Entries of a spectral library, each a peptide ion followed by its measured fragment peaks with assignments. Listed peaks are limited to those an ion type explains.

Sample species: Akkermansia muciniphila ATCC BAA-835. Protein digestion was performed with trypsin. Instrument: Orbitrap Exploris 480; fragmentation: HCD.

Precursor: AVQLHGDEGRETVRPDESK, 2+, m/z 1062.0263
299.17 59 b3
549.31 45 b5
575.26 57 y5
701.85 53 y12 2+
721.36 312 b7
774.89 87 b14 2+
775.40 108 b14 2+ iso1
850.40 80 b8
880.94 552 b16 2+
931.48 67 y8
945.46 132 b17 2+
988.96 44 b18 2+
1053.03 514 parent-H2O 2+
1053.52 999 parent-NH3 2+
1273.65 58 y11
1402.70 160 y12
ID confidence: 99%

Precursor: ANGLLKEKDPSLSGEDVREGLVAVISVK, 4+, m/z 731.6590
129.10 382 y1-H2O
130.09 120 y1-NH3
147.11 247 y1
169.06 115 b2-NH3
185.09 97 PS internal
186.09 208 b2
243.11 283 b3
246.18 112 y2
328.20 105 a4
333.21 195 y3
356.19 133 b4
446.30 107 y4
485.27 195 b9 2+
633.86 110 b12 2+
635.40 999 y12 2+
652.37 302 y19 3+
727.41 286 parent-NH3 4+
727.65 297 parent-NH3 4+ iso1
727.90 226 parent-NH3 4+ iso2
770.41 157 b15 2+
785.94 363 y15 2+
793.76 137 b23 3+
819.12 135 y23 3+
819.45 266 y23 3+ iso1
827.92 265 b16 2+
829.46 973 y16 2+
856.82 151 y24 3+
857.15 294 y24 3+ iso1
886.00 387 y17 2+
913.52 192 y26 3+
929.52 281 y18 2+
951.52 121 y27 3+
969.54 357 b9
978.04 442 y19 2+
ID confidence: 99%

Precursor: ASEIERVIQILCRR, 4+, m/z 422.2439
101.07 15 immonium Q
102.05 29 immonium E
131.08 99 a2
159.08 65 b2
175.12 42 y1
189.09 36 SE-CO internal
217.08 34 SE internal
330.70 18 y5 2+
386.24 50 y9 3+
394.73 36 y6 2+
417.20 15 y3-NH3
429.26 68 y10 3+
434.23 29 y3
451.27 30 y7 2+
466.95 275 y11 3+
500.81 28 y8 2+
509.96 534 y12 3+
530.29 28 y4-NH3
538.97 999 y13 3+
547.32 33 y4
570.35 25 y9-NH3 2+
634.87 95 y10-NH3 2+
643.38 36 y10 2+
660.40 17 y5
691.41 69 y11-NH3 2+
699.92 21 y11 2+
771.43 17 y6-NH3
ID confidence: 99%